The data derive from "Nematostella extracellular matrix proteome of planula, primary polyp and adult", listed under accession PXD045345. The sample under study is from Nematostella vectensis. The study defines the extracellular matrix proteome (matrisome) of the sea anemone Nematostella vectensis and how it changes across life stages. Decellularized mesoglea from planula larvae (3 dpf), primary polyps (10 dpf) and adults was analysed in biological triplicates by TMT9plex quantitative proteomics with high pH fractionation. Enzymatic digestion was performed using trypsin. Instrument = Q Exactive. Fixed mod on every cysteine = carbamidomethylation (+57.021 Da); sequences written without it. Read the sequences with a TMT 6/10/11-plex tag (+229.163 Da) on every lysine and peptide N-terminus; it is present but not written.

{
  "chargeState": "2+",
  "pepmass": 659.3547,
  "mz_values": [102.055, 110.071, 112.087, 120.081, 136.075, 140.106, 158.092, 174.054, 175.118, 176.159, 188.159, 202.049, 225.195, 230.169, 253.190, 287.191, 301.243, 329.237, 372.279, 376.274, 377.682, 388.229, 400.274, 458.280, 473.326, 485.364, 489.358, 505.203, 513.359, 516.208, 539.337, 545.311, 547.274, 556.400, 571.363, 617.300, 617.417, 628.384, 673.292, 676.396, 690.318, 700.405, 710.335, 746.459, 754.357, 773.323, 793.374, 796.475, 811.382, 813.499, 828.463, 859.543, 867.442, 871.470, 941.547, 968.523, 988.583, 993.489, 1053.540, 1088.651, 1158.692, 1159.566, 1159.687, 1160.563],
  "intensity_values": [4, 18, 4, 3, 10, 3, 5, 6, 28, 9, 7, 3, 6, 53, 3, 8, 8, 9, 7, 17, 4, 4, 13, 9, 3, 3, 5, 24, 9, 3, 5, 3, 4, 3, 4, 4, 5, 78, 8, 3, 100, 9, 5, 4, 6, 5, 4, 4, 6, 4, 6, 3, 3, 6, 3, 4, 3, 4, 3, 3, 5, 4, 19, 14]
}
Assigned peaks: 175.118 = y1 +R; 690.318 = y5; 287.191 = b1 +G; 400.274 = b2 +L; 513.359 = b3 +L; 628.384 = b4 +D; 796.475 = b6 +PA; 158.092 = y1-NH3; 505.203 = y3-NH3; 673.292 = y5-NH3; 372.279 = a2; 485.364 = a3; 516.208 = int. PAW[Dioxidation]E; 102.055 = imm(E); 112.087 = imm(R-NH3); 230.169 = whole tag
Plausible peptides:
1. GLLDPAW[Dioxidation]ER (good, 85%)
Modifications: dioxidation on W7
Molecular formula: C56[13C]4H93N14[15N]O18
Backbone bonds with an ion: 6 of 8
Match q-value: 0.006
Neutral mass: 1316.695 Da